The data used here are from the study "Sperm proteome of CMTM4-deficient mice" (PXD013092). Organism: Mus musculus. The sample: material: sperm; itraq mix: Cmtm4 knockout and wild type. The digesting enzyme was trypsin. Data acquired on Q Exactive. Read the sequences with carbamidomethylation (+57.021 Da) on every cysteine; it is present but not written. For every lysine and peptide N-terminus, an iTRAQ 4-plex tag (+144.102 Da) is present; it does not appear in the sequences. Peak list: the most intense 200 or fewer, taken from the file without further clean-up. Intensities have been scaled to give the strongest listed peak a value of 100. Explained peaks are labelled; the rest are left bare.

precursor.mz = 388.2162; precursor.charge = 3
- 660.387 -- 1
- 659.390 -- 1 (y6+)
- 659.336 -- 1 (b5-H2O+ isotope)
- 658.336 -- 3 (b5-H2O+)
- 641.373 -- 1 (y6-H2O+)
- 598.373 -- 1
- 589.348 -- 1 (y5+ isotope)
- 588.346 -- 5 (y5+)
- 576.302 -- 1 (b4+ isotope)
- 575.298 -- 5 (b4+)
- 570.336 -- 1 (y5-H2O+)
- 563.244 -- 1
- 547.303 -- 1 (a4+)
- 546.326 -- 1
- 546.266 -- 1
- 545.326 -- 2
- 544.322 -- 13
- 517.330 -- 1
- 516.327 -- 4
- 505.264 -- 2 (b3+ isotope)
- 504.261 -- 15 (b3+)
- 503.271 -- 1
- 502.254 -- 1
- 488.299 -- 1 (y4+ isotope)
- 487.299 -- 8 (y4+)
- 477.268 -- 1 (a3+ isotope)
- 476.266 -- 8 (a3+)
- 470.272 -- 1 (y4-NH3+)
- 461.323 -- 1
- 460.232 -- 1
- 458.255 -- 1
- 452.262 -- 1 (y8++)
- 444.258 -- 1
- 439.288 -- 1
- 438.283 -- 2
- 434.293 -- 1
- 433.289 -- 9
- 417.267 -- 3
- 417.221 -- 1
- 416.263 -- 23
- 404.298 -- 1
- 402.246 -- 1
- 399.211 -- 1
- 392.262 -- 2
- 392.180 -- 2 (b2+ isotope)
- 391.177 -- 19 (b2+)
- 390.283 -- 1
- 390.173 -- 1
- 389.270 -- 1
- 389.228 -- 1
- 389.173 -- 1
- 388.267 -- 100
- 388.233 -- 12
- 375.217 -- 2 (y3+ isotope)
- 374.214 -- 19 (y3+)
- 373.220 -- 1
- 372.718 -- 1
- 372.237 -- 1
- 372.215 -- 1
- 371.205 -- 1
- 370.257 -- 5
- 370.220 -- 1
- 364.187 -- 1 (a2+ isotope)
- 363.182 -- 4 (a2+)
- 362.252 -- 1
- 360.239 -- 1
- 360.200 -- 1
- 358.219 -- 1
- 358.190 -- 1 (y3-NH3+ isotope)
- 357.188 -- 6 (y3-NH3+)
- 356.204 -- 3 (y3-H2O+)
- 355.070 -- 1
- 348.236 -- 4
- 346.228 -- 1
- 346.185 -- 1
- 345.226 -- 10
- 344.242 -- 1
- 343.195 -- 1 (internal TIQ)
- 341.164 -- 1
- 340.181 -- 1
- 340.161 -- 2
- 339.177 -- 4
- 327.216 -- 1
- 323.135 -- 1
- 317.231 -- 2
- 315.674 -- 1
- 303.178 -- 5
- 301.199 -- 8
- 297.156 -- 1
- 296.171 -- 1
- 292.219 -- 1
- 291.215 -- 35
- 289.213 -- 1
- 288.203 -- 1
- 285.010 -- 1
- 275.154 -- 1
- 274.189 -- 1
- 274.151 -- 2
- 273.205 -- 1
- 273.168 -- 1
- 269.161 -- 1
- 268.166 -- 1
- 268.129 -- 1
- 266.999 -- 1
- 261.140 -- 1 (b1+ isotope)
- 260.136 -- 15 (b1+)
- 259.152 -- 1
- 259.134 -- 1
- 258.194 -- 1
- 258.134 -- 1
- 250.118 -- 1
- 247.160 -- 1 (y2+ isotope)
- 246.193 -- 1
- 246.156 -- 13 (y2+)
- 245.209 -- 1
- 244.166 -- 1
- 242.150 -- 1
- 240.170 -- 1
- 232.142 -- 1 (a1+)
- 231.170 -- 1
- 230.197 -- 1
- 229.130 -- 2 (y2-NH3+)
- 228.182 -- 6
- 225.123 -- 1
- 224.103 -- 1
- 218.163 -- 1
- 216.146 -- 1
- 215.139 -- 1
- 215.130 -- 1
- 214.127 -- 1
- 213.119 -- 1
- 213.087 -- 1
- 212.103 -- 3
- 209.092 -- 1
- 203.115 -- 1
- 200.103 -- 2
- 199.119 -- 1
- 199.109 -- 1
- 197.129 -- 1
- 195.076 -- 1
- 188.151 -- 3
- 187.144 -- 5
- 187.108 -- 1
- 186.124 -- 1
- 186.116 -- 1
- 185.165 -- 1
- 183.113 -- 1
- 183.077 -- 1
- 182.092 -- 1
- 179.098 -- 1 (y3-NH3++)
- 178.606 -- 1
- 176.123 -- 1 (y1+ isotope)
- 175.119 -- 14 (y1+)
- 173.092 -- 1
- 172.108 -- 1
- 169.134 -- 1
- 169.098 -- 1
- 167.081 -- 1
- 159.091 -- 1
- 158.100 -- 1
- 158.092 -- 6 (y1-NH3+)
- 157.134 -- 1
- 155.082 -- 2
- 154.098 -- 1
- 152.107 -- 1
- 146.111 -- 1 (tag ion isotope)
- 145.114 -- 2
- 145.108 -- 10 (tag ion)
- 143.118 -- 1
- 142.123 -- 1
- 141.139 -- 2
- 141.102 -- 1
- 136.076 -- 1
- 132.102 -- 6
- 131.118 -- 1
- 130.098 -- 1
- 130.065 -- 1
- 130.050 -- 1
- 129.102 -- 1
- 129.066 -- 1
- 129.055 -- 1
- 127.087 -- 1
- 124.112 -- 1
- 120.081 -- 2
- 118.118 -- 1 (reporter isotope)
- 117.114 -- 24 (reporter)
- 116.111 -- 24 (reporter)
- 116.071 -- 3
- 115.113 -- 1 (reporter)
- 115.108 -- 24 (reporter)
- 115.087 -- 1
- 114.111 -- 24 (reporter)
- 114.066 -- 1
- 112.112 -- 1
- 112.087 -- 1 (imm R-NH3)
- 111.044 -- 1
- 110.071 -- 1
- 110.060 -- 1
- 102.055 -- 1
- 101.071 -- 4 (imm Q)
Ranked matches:
1. DMLATIQAR | firm
Elemental formula: C46[13C]3H87N14[15N]O15S
Backbone bonds with an ion: 8 of 8
Source protein: E3 ubiquitin-protein ligase TRIM69 (Trim69, Q80X56)
Organism: Mus musculus
Residues whose order the peaks leave open: none